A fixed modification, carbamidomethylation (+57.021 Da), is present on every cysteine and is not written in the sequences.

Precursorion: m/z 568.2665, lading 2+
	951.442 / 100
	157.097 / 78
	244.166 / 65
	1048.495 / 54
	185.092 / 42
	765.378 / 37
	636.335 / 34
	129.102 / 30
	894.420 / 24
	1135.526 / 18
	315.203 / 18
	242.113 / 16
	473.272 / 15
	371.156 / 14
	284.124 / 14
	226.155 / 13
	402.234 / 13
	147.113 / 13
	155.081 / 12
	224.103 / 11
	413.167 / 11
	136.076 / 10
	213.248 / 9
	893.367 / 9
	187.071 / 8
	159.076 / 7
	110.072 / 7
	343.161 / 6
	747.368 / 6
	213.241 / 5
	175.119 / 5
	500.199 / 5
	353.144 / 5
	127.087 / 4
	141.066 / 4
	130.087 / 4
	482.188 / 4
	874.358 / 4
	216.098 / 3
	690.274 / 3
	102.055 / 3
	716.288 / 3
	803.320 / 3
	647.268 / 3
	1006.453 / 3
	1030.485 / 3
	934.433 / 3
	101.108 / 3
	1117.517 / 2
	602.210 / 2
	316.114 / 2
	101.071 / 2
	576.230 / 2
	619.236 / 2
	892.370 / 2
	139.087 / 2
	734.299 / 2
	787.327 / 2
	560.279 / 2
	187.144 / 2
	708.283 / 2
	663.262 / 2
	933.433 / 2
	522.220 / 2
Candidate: SPGEEYASAPK
Probability: 0.99
Not ruled out: n/a
Modifications: none; Elemental formula: C49H74N12O19; Calculated monoisotopic mass: 1134.5193 Da; Matched intensity: 92%; Cleavages seen: 10 of 10; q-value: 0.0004; Neutral mass: 1134.518 Da
Interpreted peaks: 147.11 -> y1 | 244.17 -> y2 | 315.20 -> y3 | 402.23 -> y4 | 473.27 -> y5 | 636.34 -> y6 | 765.38 -> y7 | 894.42 -> y8 | 951.44 -> y9 | 1048.50 -> y10 | 185.09 -> b2 | 242.11 -> b3 | 371.16 -> b4 | 500.20 -> b5 | 663.26 -> b6 | 734.30 -> b7 | 892.37 -> b9 | 129.10 -> y1-H2O | 130.09 -> y1-NH3 | 226.16 -> y2-H2O | 747.37 -> y7-H2O | 933.43 -> y9-H2O | 1030.49 -> y10-H2O | 224.10 -> b3-H2O | 353.14 -> b4-H2O | 482.19 -> b5-H2O | 716.29 -> b7-H2O | 803.32 -> b8-H2O | 874.36 -> b9-H2O | 157.10 -> a2 | 343.16 -> a4 | 1135.53 -> precursor | 127.09 -> internal PG-CO | 141.07 -> internal AS-H2O | 155.08 -> internal PG | 159.08 -> internal AS | 187.07 -> internal GE | 284.12 -> internal PGE | 316.11 -> internal GEE | 413.17 -> internal PGEE | 576.23 -> internal PGEEY | 647.27 -> internal PGEEYA | 101.11 -> immonium K | 102.06 -> immonium E | 136.08 -> immonium Y

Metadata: The biological source of the sample is Nicotiana benthamiana. The sample: material: leaf; extract: streptavidin-enriched biotinylated proteins; treatment: biotin labelling; method: Q Exactive HF, top7; pooled peak list. Protease used: trypsin. Fragments with a clear isotope pattern were recalculated as singly charged ions.